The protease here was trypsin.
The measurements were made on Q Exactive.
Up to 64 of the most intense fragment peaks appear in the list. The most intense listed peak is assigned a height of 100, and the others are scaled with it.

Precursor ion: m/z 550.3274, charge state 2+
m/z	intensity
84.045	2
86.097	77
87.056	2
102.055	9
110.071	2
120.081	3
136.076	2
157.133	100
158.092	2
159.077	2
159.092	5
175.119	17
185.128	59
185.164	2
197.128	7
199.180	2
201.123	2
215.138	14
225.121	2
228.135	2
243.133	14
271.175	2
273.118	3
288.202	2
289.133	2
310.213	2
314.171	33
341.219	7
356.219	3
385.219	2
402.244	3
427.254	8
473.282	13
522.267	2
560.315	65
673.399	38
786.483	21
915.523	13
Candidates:
1. AIELISANLR, probability 0.99
Molecular formula: C48H86N14O15 | Calculated monoisotopic mass: 1098.6397 Da | Matched intensity: 94% | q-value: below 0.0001 | Order taken from the database: A1-I2
Ions assigned: a2 = 157.13, imm L/I = 86.10, y5 = 560.32, b2 = 185.13, y6 = 673.40, b3 = 314.17, y7 = 786.48, y1 = 175.12, IE-CO internal = 215.14, IE internal = 243.13, y8 = 915.52, y4 = 473.28, imm E = 102.06, b4 = 427.25, y3 = 402.24, SAN internal = 273.12, IEL internal = 356.22, SA internal = 159.08, y3-NH3 = 385.22, y2-NH3 = 271.18, imm E-H2O = 84.05, y1-NH3 = 158.09, imm N = 87.06, IE-H2O internal = 225.12, NL internal = 228.14, IS internal = 201.12, y2 = 288.20